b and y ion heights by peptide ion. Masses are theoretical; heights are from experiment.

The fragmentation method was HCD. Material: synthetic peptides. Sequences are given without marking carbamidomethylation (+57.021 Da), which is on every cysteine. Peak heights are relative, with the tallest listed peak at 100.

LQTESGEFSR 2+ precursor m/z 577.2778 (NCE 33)
• 175.119:5 (y1)
• 242.150:42 (b2)
• 262.151:5 (y2)
• 298.145:1 (y5++)
• 341.661:1 (y6++)
• 343.198:5 (b3)
• 406.183:1 (y7++)
• 409.219:14 (y3)
• 456.707:1 (y8++)
• 472.240:1 (b4)
• 520.736:1 (y9++)
• 538.262:4 (y4)
• 559.272:2 (b5)
• 595.283:15 (y5)
• 682.315:35 (y6)
• 811.358:20 (y7)
• 912.406:100 (y8)
• 1040.464:3 (y9)

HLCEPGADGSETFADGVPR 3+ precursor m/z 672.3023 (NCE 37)
• 175.119:17 (y1)
• 251.150:28 (b2)
• 272.172:56 (y2)
• 319.142:3 (b5++)
• 347.652:4 (b6++)
• 371.240:5 (y3)
• 381.201:1 (y7++)
• 383.171:4 (b7++)
• 411.181:12 (b3)
• 428.262:100 (y4)
• 440.685:2 (b8++)
• 469.195:1 (b9++)
• 512.711:2 (b10++)
• 540.224:60 (b4)
• 543.289:47 (y5)
• 614.326:72 (y6)
• 627.756:2 (b12++)
• 637.276:2 (b5)
• 694.298:29 (b6)
• 738.342:2 (y15++)
• 761.394:44 (y7)
• 765.335:20 (b7)
• 862.442:35 (y8)
• 880.362:15 (b8)
• 937.383:14 (b9)
• 991.484:11 (y9)
• 1024.415:8 (b10)
• 1078.516:3 (y10)
• 1153.458:6 (b11)
• 1250.565:1 (y12)
• 1254.505:3 (b12)

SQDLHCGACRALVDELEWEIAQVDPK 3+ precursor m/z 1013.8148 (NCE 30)
• 147.113:9 (y1)
• 216.098:6 (b2)
• 244.166:100 (y2)
• 331.125:28 (b3)
• 359.193:5 (y3)
• 458.261:5 (y4)
• 581.268:9 (b5)
• 586.320:7 (y5)
• 628.767:6 (b11++)
• 657.357:9 (y6)
• 685.309:10 (b12++)
• 734.843:19 (b13++)
• 770.441:7 (y7)
• 792.356:29 (b14++)
• 856.878:28 (b15++)
• 899.483:6 (y8)
• 913.420:17 (b16++)
• 977.941:36 (b17++)
• 1085.563:9 (y9)
• 1135.502:20 (b19++)
• 1214.605:8 (y10)
• 1227.562:6 (b21++)
• 1298.618:8 (y22++)
• 1398.639:17 (b24++)

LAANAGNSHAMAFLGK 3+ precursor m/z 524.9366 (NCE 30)
• 147.113:46 (y1)
• 159.113:6 (y3++)
• 185.128:77 (b2)
• 204.134:38 (y2)
• 256.166:7 (b3)
• 268.166:12 (y5++)
• 317.218:18 (y3)
• 370.208:8 (b4)
• 464.287:8 (y4)
• 481.250:7 (y9++)
• 566.782:25 (y11++)
• 602.301:42 (y12++)
• 659.322:39 (y13++)
• 694.841:100 (y14++)
• 730.359:61 (y15++)
• 737.401:12 (y7)
• 874.460:12 (y8)
• 961.492:9 (y9)
• 1132.557:12 (y11)

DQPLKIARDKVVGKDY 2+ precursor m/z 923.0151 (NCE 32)
• 182.081:4 (y1)
• 244.093:100 (b2)
• 297.108:8 (y2)
• 341.146:33 (b3)
• 425.203:28 (y3)
• 454.230:11 (b4)
• 482.225:83 (y4)
• 581.293:44 (y5)
• 583.338:9 (b10++)
• 632.872:13 (b11++)
• 680.361:14 (y6)
• 682.406:27 (b12++)
• 695.409:15 (b6)
• 696.404:12 (y12++)
• 710.917:40 (b13++)
• 752.946:5 (y13++)
• 766.446:34 (b7)
• 774.965:65 (b14++)
• 801.472:95 (y14++)
• 808.456:16 (y7)
• 832.478:52 (b15++)
• 865.502:29 (y15++)
• 1037.574:16 (b9)
• 1079.584:7 (y9)
• 1150.621:29 (y10)
• 1165.669:20 (b10)
• 1263.706:38 (y11)
• 1264.737:59 (b11)
• 1363.806:35 (b12)
• 1391.801:21 (y12)
• 1420.827:13 (b13)
• 1504.885:7 (y13)
• 1601.937:16 (y14)

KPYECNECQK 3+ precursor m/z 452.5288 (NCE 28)
• 147.113:8 (y1)
• 218.105:11 (y3++)
• 226.155:67 (b2)
• 275.171:52 (y2)
• 389.218:34 (b3)
• 396.671:9 (b6++)
• 435.202:100 (y3)
• 564.245:54 (y4)
• 792.334:31 (b6)
• 921.377:13 (b7)

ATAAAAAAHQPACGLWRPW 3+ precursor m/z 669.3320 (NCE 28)
• 173.092:40 (b2)
• 205.097:3 (y1)
• 244.129:31 (b3)
• 302.150:16 (y2)
• 315.166:40 (b4)
• 386.203:16 (b5)
• 457.241:10 (b6)
• 458.251:16 (y3)
• 571.782:10 (y9++)
• 599.315:5 (b8)
• 625.291:12 (b14++)
• 635.811:5 (y10++)
• 644.330:38 (y4)
• 704.341:28 (y11++)
• 736.374:5 (b9)
• 739.859:13 (y12++)
• 757.414:6 (y5)
• 775.378:34 (y13++)
• 810.896:68 (y14++)
• 814.436:32 (y6)
• 846.415:76 (y15++)
• 852.923:4 (b17++)
• 864.432:14 (b10)
• 881.933:54 (y16++)
• 917.452:78 (y17++)
• 967.976:3 (y18++)
• 974.466:29 (y7)
• 1032.522:4 (b12)
• 1045.504:10 (y8)
• 1142.556:100 (y9)
• 1270.615:19 (y10)
• 1407.674:7 (y11)
• 1478.711:3 (y12)
• 1549.748:3 (y13)